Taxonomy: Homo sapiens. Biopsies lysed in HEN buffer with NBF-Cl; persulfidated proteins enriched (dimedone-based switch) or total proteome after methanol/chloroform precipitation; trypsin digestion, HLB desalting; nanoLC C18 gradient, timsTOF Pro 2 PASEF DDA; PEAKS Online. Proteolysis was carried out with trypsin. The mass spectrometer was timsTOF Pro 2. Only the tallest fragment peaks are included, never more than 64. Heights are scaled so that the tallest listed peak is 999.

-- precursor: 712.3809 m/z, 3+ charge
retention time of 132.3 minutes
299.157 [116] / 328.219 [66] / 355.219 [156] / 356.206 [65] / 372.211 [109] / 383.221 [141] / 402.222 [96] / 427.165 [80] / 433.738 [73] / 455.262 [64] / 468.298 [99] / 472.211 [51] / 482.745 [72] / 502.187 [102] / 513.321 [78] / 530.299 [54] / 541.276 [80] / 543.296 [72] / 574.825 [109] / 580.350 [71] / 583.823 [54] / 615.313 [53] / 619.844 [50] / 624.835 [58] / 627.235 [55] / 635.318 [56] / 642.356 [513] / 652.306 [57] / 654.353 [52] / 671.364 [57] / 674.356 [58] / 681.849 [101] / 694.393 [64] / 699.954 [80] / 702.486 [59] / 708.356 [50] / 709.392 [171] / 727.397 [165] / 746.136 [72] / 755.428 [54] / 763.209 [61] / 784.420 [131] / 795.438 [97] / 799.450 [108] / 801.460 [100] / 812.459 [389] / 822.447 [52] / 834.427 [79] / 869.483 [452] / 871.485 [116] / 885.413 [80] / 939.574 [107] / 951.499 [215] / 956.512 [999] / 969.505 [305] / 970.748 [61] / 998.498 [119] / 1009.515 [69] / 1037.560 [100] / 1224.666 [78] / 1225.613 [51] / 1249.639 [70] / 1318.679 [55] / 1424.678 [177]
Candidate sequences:
* QLLLEEWGPLSGGLELPQR 90%
Calculated monoisotopic mass: 2134.1423 Da | Source protein: F-box only protein 50 (NCCRP1, Q6ZVX7) | Residues: 71-89 | Species: Homo sapiens
Identified fragments: {"y4": 513.321, "y11-H2O^2": 574.825, "y11^2": 583.823, "y5": 642.356, "y6": 755.428, "y7-NH3": 795.438, "y7": 812.459, "y15^2": 834.427, "y8": 869.483, "b8-H2O": 951.499, "y9": 956.512, "b8": 969.505, "b11-NH3": 1249.639}